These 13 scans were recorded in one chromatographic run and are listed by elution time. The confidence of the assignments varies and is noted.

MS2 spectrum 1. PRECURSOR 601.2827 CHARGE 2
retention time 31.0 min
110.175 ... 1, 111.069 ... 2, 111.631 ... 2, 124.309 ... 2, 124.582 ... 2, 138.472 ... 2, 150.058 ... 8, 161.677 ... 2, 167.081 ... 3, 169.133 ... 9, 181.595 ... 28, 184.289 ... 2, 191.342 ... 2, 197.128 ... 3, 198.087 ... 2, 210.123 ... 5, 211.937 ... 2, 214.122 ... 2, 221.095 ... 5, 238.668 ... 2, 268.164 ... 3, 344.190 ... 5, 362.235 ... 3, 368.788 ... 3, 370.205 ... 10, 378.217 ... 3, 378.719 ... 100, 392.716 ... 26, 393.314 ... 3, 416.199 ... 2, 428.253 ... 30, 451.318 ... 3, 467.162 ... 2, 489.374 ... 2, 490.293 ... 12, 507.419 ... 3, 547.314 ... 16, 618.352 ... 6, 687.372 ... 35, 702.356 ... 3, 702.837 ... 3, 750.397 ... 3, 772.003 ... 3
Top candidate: [TMTpro]-GQGAS[Phospho]PVAM
Conf.: confident, 99%
PTMs: a TMTpro tag on the N-terminus and phosphorylation on S5
Calculated mass: 1200.5535 Da
Protein match: Vinculin (Vcl, Q64727)
Residues: 342-350
Peak annotations:
  687.372 b5-H3PO4
  547.314 b3
  490.293 b2
  150.058 y1
  618.352 b4
  221.095 y2
  362.235 b1
  268.164 int PVA

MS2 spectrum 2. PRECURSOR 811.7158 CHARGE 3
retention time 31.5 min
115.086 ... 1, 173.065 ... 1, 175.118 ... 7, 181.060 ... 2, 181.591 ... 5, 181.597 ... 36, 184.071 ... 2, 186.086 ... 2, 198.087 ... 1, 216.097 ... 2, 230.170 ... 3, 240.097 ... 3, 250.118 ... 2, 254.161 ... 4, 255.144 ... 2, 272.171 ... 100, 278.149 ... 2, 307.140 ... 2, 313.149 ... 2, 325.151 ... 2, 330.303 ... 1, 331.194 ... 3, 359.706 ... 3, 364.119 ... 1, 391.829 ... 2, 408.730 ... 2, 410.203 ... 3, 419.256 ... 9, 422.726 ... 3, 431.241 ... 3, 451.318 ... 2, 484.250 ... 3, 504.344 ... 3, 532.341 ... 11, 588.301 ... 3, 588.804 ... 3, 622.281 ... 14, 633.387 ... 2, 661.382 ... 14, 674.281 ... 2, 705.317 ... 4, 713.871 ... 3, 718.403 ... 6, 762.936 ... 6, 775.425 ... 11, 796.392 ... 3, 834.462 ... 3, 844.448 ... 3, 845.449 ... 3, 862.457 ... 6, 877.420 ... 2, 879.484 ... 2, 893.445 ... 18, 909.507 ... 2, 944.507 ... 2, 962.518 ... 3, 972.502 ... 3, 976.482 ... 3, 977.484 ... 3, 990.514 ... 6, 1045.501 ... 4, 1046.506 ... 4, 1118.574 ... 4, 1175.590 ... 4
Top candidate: [TMTpro]-NLEGGSQQGPST[Phospho]PPNTPDPR
Conf.: probable, 85%
Alternative assignments: [TMTpro]-NLEGGSQQGPS[Phospho]TPPNTPDPR, unlikely, 10%
The peaks do not settle the modification site.
PTMs: a TMTpro tag on the N-terminus and phosphorylation on T12
Calculated mass: 2432.1294 Da
Protein match: Myozenin-2 (Myoz2, Q9JJW5)
Residues: 96-115
Peak annotations for the leading candidate:
  272.171 y2
  893.445 y8
  622.281 int PPNTPD
  661.382 b3
  775.425 b5
  532.341 b2
  419.256 b1
  175.118 y1
  990.514 b7
  862.457 b6
  718.403 b4
  1118.574 b8
  1175.590 b9
  254.161 y2-H2O
  410.203 int PPNT
  834.462 a6
  845.449 b6-H2O isotope
  844.448 b6-H2O
  977.484 y9-H3PO4 isotope
  796.392 y7
  484.250 y4
  962.518 a7
  504.344 a2
  976.482 y9-H3PO4
  972.502 b7-H2O
  633.387 a3
  255.144 y2-NH3
  216.097 int SQ
  313.149 int PNT
  186.086 int QG
  198.087 int SQ-H2O

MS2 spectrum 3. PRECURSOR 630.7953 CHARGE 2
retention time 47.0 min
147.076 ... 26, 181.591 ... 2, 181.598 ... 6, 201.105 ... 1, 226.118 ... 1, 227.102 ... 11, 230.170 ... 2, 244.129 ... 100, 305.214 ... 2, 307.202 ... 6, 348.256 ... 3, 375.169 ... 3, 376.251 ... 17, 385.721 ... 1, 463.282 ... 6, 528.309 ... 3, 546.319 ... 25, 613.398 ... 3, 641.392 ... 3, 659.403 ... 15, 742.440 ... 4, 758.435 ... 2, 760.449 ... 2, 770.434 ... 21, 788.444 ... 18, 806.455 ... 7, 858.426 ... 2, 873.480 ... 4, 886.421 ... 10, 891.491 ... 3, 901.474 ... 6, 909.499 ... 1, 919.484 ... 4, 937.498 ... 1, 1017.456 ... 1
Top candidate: [TMTpro]-AST[Phospho]IEMPQ
Conf.: confident, 98%
PTMs: a TMTpro tag on the N-terminus and phosphorylation on T3
Calculated mass: 1259.5793 Da
Protein match: Phospholamban (Pln, P61014)
Residues: 15-22
Peak annotations:
  244.129 y2
  147.076 y1
  546.319 b3-H3PO4
  788.444 b5-H3PO4
  376.251 b1
  659.403 b4-H3PO4
  227.102 y2-NH3
  886.421 b5
  463.282 b2
  919.484 b6-H3PO4
  375.169 y3
  348.256 a1
  305.214 cleaved tag
  858.426 a5
  1017.456 b6
  226.118 y2-H2O

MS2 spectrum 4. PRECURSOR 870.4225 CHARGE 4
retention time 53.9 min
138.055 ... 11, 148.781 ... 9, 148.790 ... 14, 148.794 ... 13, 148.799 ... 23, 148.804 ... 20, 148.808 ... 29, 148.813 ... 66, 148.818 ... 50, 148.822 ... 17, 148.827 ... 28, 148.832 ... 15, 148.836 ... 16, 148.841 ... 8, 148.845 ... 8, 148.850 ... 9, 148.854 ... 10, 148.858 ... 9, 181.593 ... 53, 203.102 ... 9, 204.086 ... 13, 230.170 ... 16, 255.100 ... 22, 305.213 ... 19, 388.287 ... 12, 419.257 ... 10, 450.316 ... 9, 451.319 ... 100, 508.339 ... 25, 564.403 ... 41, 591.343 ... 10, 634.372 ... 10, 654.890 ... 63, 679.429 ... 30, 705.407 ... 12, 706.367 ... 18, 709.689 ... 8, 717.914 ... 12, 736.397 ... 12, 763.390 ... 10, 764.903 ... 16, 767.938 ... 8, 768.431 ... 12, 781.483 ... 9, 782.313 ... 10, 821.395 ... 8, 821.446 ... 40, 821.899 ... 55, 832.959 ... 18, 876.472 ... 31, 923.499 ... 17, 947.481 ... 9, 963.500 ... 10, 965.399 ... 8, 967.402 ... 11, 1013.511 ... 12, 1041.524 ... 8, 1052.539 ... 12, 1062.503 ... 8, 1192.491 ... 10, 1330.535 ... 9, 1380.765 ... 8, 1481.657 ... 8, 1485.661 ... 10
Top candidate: [TMTpro]-NATDGIK[TMTpro]GS[Phospho]TESC[Carbamidomethyl]NTTTEDEDLK[TMTpro]
Conf.: probable, 90%
Alternative assignments: [TMTpro]-NATDGIK[TMTpro]GST[Phospho]ESC[Carbamidomethyl]NTTTEDEDLK[TMTpro], unlikely, 10%
The peaks do not settle the modification site.
PTMs: a TMTpro tag on the N-terminus, a TMTpro tag on K7, phosphorylation on S9, carbamidomethylation on C13 and a TMTpro tag on K23
Calculated mass: 3477.6640 Da
Protein match: Calcium/calmodulin-dependent protein kinase type II subunit gamma (Camk2g, Q923T9)
Residues: 373-395
Peak annotations for the leading candidate:
  451.319 y1
  654.890 b7(2+)
  564.403 y2
  876.472 b6
  679.429 y3
  305.213 cleaved tag
  832.959 b11-H3PO4(2+)
  706.367 b4
  923.499 y5
  1013.511 b14-H3PO4(2+)
  1052.539 y6
  768.431 b10-H3PO4(2+)
  717.914 b9-H3PO4(2+)
  419.257 b1
  763.390 b5
  591.343 b3
  1062.503 b14(2+)

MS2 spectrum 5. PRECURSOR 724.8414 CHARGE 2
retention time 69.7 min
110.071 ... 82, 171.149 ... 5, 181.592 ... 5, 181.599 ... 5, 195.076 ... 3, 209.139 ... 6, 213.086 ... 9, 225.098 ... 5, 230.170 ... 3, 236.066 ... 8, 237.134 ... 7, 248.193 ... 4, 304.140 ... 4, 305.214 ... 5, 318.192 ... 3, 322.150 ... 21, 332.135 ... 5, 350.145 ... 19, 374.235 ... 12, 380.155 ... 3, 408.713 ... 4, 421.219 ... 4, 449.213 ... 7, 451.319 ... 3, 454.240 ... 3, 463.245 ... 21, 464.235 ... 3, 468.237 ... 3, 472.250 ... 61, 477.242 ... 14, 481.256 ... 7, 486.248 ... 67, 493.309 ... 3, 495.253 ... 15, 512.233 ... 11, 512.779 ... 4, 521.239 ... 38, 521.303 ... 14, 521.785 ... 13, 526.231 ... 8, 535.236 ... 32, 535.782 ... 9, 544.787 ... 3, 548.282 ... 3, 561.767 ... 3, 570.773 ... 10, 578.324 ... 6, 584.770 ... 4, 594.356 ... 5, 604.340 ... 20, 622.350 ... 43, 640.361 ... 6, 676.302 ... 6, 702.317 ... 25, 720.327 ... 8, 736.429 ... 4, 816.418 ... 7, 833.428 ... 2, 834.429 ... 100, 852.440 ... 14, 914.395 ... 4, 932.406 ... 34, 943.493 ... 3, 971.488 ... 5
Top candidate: [TMTpro]-S[Phospho]FTPDHVVY
Conf.: probable, 95%
PTMs: a TMTpro tag on the N-terminus and phosphorylation on S1
Calculated mass: 1447.6709 Da
Protein match: Caveolae-associated protein 1 (Cavin1, O54724)
Residues: 302-310
Peak annotations:
  834.429 b5-H3PO4
  110.071 H immonium
  486.248 b6-H3PO4(2+)
  622.350 b3-H3PO4
  932.406 b5
  535.236 b6(2+)
  702.317 b3-H2O
  350.145 int PDH
  521.303 b2-H3PO4
  213.086 int PD
  535.782 b7-H3PO4(2+)
  526.231 b6-H2O(2+)
  720.327 b3
  237.134 int HV
  449.213 int PDHV
  209.139 int HV-CO
  305.214 cleaved tag
  971.488 b6-H3PO4
  914.395 b5-H2O
  584.770 b7(2+)
  548.282 int PDHVV

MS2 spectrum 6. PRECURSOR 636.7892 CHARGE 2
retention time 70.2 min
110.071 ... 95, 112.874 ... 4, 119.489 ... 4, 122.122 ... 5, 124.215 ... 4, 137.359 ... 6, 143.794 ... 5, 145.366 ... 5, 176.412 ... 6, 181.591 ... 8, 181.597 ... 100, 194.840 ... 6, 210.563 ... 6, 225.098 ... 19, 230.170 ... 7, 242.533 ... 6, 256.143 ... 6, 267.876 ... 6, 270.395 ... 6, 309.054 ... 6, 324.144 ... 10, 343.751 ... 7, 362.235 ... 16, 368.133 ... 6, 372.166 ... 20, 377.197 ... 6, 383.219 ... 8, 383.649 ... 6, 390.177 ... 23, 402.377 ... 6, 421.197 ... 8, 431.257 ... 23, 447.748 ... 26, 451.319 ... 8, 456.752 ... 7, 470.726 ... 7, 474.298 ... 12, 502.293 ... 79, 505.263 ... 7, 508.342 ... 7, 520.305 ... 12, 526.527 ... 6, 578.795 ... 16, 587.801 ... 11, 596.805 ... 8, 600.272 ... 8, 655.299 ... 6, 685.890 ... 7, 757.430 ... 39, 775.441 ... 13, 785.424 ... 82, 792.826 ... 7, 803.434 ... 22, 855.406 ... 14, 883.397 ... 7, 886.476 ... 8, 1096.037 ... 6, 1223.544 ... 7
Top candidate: [TMTpro]-GS[Phospho]APWHSF
Conf.: confident, 99%
PTMs: a TMTpro tag on the N-terminus and phosphorylation on S2
Calculated mass: 1271.5661 Da
Protein match: Beta-gamma crystallin domain containing 3 (Crybg3, A0A338P6N4)
Residues: 8-15
Peak annotations:
  110.071 H immonium
  785.424 b5-H3PO4
  502.293 b3-H3PO4
  431.257 b2-H3PO4
  390.177 y3
  372.166 y3-H2O
  225.098 int HS
  362.235 b1
  855.406 a5
  587.801 p-H3PO4(2+)
  324.144 int WH
  421.197 int PWH
  600.272 b3
  505.263 b7-H3PO4(2+)
  883.397 b5
  655.299 y5-H2O

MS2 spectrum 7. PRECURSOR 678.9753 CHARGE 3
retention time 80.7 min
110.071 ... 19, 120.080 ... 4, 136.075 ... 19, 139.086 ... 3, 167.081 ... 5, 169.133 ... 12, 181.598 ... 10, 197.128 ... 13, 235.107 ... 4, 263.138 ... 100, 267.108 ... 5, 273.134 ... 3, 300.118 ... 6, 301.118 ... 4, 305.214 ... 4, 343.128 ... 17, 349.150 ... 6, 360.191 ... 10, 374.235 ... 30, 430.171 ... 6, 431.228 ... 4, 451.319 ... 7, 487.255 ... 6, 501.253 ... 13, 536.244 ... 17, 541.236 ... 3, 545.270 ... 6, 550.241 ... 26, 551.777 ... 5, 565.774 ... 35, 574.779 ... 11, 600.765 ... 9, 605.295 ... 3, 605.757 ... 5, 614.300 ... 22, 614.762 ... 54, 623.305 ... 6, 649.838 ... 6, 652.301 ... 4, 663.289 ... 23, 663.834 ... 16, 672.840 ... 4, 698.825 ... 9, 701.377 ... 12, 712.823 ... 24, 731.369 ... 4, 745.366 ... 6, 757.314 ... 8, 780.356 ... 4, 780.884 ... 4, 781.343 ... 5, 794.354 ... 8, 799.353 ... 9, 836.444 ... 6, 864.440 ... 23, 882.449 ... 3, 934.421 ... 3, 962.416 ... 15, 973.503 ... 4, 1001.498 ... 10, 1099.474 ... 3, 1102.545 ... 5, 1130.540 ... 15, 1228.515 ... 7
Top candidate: [TMTpro]-S[Phospho]PTEYHEPVYANPF
Conf.: confident, 99%
PTMs: a TMTpro tag on the N-terminus and phosphorylation on S1
Calculated mass: 2033.9097 Da
Protein match: Palmdelphin (Palmd, Q9JHU2)
Residues: 252-265
Peak annotations:
  263.138 y2
  614.762 b7(2+)
  565.774 b7-H3PO4(2+)
  550.241 b6(2+)
  712.823 b9(2+)
  663.289 b8(2+)
  864.440 b5-H3PO4
  614.300 b8-H3PO4(2+)
  110.071 H immonium
  136.075 Y immonium
  663.834 b9-H3PO4(2+)
  962.416 b5
  1130.540 b7-H3PO4
  197.128 int PV
  501.253 b6-H3PO4(2+)
  169.133 int PV-CO
  701.377 b4-H3PO4
  1001.498 b6-H3PO4
  360.191 int PVY
  799.353 b4
  757.314 int PTEYHE
  794.354 b10(2+)
  1228.515 b7
  349.150 int YAN
  545.270 int PVYAN
  745.366 b10-H3PO4(2+)
  430.171 int EYH
  605.757 b7-H2O(2+)
  267.108 int HE
  781.343 b4-H2O
  431.228 int PVYA
  652.301 b3-H2O
  780.884 b11-H3PO4(2+)
  305.214 cleaved tag
  235.107 int YA
  120.080 F immonium
  934.421 a5
  1099.474 b6
  541.236 b6-H2O(2+)

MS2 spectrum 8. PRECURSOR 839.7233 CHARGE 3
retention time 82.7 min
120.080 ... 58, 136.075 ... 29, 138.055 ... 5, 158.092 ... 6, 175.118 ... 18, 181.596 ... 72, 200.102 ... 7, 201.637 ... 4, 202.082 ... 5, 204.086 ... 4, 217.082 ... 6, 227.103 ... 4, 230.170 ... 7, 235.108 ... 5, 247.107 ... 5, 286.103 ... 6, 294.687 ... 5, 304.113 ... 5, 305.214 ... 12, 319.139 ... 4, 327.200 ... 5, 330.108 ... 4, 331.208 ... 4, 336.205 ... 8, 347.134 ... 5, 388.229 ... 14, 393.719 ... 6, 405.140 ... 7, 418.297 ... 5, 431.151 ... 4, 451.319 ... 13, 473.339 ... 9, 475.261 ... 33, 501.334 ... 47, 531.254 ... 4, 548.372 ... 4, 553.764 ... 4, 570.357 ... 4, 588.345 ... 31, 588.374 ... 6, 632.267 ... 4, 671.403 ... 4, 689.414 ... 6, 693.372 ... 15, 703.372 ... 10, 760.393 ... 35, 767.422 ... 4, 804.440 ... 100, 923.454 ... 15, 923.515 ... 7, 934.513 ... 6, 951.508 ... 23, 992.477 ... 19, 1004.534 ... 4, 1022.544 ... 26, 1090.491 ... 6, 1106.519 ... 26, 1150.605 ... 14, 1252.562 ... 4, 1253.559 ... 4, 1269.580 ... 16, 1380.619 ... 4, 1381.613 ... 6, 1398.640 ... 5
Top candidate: [TMTpro]-PVSTDFAQYNS[Phospho]YGDISGGVR
Conf.: confident, 99%
PTMs: a TMTpro tag on the N-terminus and phosphorylation on S11
Calculated mass: 2516.1545 Da
Protein match: Actin-binding LIM protein 1 (Ablim1, Q8K4G5)
Residues: 750-769
Peak annotations:
  804.440 b5
  120.080 F immonium
  501.334 b2
  760.393 y8
  475.261 y5
  588.345 y6
  136.075 Y immonium
  1022.544 b7
  1106.519 y11-H3PO4
  951.508 b6
  992.477 y10-H3PO4
  175.118 y1
  1269.580 y12-H3PO4
  923.454 y9
  1150.605 b8
  388.229 y4
  305.214 cleaved tag
  703.372 y7
  473.339 a2
  200.102 int AQ
  923.515 a6
  689.414 b4
  286.103 int STD-H2O
  217.082 int TD
  158.092 y1-NH3
  202.082 int SGG
  304.113 int STD
  1004.534 b7-H2O
  570.357 b3-H2O
  331.208 y3
  671.403 b4-H2O
  553.764 y11-H3PO4(2+)

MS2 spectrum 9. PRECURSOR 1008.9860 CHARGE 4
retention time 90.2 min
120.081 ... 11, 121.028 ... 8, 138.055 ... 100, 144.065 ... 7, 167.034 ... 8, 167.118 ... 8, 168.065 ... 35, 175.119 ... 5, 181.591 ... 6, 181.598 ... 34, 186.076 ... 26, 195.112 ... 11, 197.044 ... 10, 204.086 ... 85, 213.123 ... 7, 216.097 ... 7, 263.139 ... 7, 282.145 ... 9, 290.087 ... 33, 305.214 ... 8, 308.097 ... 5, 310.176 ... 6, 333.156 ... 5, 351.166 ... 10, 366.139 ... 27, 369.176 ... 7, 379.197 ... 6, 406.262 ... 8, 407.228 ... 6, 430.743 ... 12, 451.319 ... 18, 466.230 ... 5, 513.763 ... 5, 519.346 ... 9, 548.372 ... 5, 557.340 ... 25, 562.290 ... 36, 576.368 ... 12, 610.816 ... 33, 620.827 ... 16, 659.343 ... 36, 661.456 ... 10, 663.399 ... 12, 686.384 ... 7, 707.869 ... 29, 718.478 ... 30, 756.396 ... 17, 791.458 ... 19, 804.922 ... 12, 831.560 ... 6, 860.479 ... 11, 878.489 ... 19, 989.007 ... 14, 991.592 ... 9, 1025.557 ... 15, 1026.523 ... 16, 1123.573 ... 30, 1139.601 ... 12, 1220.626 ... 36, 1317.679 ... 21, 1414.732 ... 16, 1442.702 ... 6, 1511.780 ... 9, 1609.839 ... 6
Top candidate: [TMTpro]-TLGSQSFNTSDSTMLT[Phospho]PPSSPPPPPPPNEEPATLR picked at isotope +1
Conf.: possible, 40%
Alternative assignments: [TMTpro]-TLGSQSFNTSDS[Phospho]TMLTPPSSPPPPPPPNEEPATLR picked at isotope +1, unlikely, 30%; [TMTpro]-TLGSQSFNTSDST[Phospho]MLTPPSSPPPPPPPNEEPATLR picked at isotope +1, unlikely, 15%; [TMTpro]-TLGSQSFNTSDSTMLTPPSS[Phospho]PPPPPPPNEEPATLR picked at isotope +1, unlikely, 5%
The peaks do not settle the modification site.
Protein match: [F-actin]-monooxygenase MICAL3 (Mical3, Q8CJ19)
Residues: 1437-1471
Peak annotations for the leading candidate:
  1220.626 y11
  659.343 y12(2+)
  562.290 y10(2+)
  610.816 y11(2+)
  1123.573 y10
  707.869 y13(2+)
  557.340 y5
  1317.679 y12
  791.458 b5
  878.489 b6
  756.396 y14(2+)
  1414.732 y13
  1026.523 y9
  1025.557 b7
  989.007 y19(2+)
  576.368 b3
  1139.601 b8
  663.399 b4
  804.922 y15(2+)
  120.081 F immonium
  195.112 int PP
  860.479 b6-H2O
  1511.780 y14
  282.145 int PPS
  519.346 b2
  167.118 int PP-CO
  406.262 b1
  305.214 cleaved tag
  369.176 int PPSS
  216.097 int SQ
  686.384 y6
  1442.702 b11
  379.197 int SPPP
  466.230 int PPSSP
  548.372 a3
  175.119 y1
  513.763 y9(2+)

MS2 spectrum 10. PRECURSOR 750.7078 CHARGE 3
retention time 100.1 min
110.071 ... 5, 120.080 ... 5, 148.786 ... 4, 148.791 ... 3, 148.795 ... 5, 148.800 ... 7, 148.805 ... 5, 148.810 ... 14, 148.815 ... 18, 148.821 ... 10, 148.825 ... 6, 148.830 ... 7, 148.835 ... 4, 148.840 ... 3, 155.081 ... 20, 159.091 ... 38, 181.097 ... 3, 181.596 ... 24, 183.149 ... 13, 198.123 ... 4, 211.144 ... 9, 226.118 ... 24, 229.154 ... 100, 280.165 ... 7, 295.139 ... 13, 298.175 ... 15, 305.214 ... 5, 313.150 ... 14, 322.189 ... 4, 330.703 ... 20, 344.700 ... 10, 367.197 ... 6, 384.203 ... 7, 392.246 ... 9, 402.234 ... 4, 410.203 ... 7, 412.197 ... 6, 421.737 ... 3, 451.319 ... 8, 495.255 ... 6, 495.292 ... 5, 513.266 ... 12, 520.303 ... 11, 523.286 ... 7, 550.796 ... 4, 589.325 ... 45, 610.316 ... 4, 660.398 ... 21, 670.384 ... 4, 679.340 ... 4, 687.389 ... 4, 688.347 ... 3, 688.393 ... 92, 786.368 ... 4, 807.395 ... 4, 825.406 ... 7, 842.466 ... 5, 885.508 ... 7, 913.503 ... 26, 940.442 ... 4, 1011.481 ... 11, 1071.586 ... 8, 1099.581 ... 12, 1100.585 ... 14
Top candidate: [TMTpro]-SQS[Phospho]VPGAWPGASPLSSQPL
Conf.: probable, 90%
PTMs: a TMTpro tag on the N-terminus and phosphorylation on S3
Calculated mass: 2249.1054 Da
Protein match: Tensin-1 (Tns1, E9Q0S6)
Residues: 897-915
Peak annotations:
  229.154 y2
  688.393 b4-H3PO4
  589.325 b3-H3PO4
  159.091 W immonium
  913.503 b7-H3PO4
  226.118 int QP
  155.081 int PG
  298.175 int SPL
  313.150 int SQP
  1100.585 b8-H3PO4 isotope
  295.139 int SQP-H2O
  513.266 y5-H2O
  1099.581 b8-H3PO4
  1011.481 b7
  520.303 b2
  392.246 b1
  211.144 y2-H2O
  280.165 int SPL-H2O
  410.203 int PGASP
  523.286 int PGASPL
  412.197 int PGAW
  842.466 b6-H3PO4
  305.214 cleaved tag
  786.368 b4
  940.442 b6
  198.123 int QP-CO
  610.316 int PLSSQP

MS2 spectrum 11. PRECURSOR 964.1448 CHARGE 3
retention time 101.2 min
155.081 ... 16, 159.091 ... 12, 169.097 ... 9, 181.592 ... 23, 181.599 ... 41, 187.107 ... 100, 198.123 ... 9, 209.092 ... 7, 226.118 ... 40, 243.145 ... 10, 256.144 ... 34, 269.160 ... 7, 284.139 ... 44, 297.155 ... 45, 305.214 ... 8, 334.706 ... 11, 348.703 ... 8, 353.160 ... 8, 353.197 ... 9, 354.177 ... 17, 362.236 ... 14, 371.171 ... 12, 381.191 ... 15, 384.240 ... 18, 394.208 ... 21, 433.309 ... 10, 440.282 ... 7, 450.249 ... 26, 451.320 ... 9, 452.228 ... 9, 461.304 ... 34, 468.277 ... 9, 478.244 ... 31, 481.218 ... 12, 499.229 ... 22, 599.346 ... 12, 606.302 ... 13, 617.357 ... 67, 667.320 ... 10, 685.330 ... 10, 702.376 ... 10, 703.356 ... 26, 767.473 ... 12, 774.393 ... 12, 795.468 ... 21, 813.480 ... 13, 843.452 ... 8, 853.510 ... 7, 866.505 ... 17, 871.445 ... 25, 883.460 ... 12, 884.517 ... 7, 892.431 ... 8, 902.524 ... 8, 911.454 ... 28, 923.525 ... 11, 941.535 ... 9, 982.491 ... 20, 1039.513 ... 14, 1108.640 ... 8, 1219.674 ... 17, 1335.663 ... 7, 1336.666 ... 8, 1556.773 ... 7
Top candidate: [TMTpro]-GVSS[Phospho]PVAGPAQPPPWPQPAPWSQPA
Conf.: probable, 85%
Alternative assignments: [TMTpro]-GVS[Phospho]SPVAGPAQPPPWPQPAPWSQPA, unlikely, 5%
The peaks do not settle the modification site.
PTMs: a TMTpro tag on the N-terminus and phosphorylation on S4
Calculated mass: 2889.4176 Da
Protein match: Synaptopodin-2 (Synpo2, Q91YE8)
Residues: 627-651
Peak annotations for the leading candidate:
  187.107 y2
  617.357 b4-H3PO4
  297.155 y3-H2O
  226.118 int AGP
  461.304 b2
  478.244 int PPPW
  911.454 b6
  703.356 int PPPWPQ
  499.229 int PWSQ
  394.208 int PAQP
  982.491 b7
  354.177 int GPAQ
  381.191 int PPW
  1039.513 b8
  362.236 b1
  813.480 b6-H3PO4
  606.302 int PPWPQ
  883.460 a6
  159.091 W immonium
  371.171 int PWS
  433.309 a2
  685.330 y6
  667.320 y6-H2O
  941.535 b8-H3PO4
  169.097 y2-H2O
  452.228 int PAPW
  353.160 int PWS-H2O
  305.214 cleaved tag
  1336.666 b11 isotope
  884.517 b7-H3PO4
  1335.663 b11

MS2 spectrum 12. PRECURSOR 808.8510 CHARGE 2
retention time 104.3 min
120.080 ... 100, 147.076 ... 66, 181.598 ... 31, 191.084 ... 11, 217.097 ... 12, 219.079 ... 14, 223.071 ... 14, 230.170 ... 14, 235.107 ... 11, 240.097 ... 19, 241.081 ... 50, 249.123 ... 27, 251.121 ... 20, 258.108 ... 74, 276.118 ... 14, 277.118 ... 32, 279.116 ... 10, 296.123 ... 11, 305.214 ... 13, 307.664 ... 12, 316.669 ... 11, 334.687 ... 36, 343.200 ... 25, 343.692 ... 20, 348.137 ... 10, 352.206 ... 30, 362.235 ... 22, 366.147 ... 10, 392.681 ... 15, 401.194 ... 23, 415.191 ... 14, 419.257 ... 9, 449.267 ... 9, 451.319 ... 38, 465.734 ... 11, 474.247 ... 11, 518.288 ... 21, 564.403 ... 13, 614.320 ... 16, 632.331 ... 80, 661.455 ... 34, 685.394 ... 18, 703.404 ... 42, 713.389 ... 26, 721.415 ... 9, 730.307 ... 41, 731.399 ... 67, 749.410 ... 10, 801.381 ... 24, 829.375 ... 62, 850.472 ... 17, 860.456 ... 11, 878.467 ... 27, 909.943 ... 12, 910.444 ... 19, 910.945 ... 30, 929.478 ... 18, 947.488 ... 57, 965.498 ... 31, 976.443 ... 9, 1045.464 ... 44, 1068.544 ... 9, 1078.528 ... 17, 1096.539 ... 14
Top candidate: [TMTpro]-GSS[Phospho]NVFSMFEQ
Conf.: confident, 98%
PTMs: a TMTpro tag on the N-terminus and phosphorylation on S3
Calculated mass: 1615.6914 Da
Peak annotations:
  120.080 F immonium
  632.331 b4-H3PO4
  258.108 y2-H2O
  731.399 b5-H3PO4
  147.076 y1
  829.375 b5
  1045.464 b7-H2O
  730.307 b4
  277.118 int FE
  965.498 b7-H3PO4
  878.467 b6-H3PO4
  249.123 int FE-CO
  801.381 a5
  362.235 b1
  518.288 b3-H3PO4
  251.121 int MF-CO
  1096.539 b8-H3PO4
  276.118 y2
  219.079 int SM
  305.214 cleaved tag
  217.097 int FS-H2O
  191.084 int SM-CO
  235.107 int FS
  348.137 int FSM-H2O
  366.147 int FSM
  279.116 int MF
  976.443 b6
  449.267 b2

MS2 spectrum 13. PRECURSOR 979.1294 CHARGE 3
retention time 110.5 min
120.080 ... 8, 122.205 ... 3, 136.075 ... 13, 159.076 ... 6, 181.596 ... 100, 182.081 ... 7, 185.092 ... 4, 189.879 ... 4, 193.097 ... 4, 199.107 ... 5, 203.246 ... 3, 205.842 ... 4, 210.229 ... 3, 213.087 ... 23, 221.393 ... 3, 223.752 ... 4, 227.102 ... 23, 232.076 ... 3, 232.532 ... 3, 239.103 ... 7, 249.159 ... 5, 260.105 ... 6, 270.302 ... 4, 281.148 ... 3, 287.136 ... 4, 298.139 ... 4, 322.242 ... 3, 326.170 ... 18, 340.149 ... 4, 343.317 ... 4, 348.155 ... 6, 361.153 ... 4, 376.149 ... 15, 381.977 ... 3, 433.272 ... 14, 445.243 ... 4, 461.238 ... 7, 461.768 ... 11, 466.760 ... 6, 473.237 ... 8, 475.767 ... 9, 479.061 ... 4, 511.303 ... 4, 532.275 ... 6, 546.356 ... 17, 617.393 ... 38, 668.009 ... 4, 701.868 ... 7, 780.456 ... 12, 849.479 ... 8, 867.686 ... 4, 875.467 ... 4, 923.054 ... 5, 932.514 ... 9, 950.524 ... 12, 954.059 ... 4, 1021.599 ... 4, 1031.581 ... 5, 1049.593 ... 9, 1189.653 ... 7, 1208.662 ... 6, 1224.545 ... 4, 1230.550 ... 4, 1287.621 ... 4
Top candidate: [TMTpro]-QLAYS[Phospho]TVGTPDYIAPEVFMQTGY
Conf.: likely, 70%
Alternative assignments: [TMTpro]-QLAYST[Phospho]VGTPDYIAPEVFMQTGY, unlikely, 15%
The peaks do not settle the modification site.
Protein match: Serine/threonine-protein kinase 38-like (Stk38l, Q7TSE6)
Residues: 278-300
Peak annotations for the leading candidate:
  617.393 b3
  326.170 int PEV
  546.356 b2
  376.149 int PDY
  433.272 b1
  136.075 Y immonium
  950.524 b6-H3PO4
  780.456 b4
  1049.593 b7-H3PO4
  849.479 b5-H3PO4
  473.237 int PEVF
  120.080 F immonium
  239.103 y2
  182.081 y1
  361.153 int MQT
  340.149 y3
  1287.621 b9-H2O
  445.243 int YIAP
  298.139 int APE
  287.136 int QTG

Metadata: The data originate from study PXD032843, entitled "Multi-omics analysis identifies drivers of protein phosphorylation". Taxon: Mus musculus. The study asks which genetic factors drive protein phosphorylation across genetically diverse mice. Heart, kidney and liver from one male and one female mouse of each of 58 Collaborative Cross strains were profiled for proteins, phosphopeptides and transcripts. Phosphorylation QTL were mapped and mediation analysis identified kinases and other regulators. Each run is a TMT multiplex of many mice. Sample details: strain: Collaborative Cross strains (mixed in multiplex); material: heart; treatment: fasted 6 hours; extract: Fe-NTA phosphopeptide enrichment; multiplexed samples: male and female mice of 58 Collaborative Cross strains plus pooled reference. The proteins were cleaved with trypsin. For these spectra the fragmentation method was HCD.